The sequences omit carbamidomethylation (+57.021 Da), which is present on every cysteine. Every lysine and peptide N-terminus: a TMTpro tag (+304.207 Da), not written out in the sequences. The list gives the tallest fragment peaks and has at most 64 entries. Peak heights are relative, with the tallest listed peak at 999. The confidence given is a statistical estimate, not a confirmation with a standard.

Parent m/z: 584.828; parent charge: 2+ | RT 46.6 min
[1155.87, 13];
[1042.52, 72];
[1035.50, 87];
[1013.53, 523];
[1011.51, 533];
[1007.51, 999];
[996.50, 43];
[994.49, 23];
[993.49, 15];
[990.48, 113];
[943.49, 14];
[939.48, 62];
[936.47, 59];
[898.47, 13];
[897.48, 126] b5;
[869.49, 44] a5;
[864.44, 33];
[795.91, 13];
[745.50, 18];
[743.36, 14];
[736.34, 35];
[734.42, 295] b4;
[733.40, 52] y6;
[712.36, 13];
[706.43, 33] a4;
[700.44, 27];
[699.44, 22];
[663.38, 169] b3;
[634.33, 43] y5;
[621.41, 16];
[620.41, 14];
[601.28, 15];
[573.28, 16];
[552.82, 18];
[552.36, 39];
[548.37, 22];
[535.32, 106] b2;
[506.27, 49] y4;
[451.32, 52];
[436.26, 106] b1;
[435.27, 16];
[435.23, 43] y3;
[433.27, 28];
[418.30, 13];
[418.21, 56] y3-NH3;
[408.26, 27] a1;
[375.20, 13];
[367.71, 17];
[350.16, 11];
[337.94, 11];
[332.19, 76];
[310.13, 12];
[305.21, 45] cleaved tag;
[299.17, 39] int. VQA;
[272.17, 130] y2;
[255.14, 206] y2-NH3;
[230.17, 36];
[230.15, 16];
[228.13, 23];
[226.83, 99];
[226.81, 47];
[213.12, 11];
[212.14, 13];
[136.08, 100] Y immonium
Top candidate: MVQAYPR, probability 99%
PTMs: only the fixed ones | Chemical formula: C46[13C]7H86N12[15N]2O13S | Calculated monoisotopic mass: 1167.6395 Da | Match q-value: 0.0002 | Residues the ladder does not order: P6-R7

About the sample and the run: The enzyme used for digestion was trypsin. MS instrument: Orbitrap Fusion Lumos.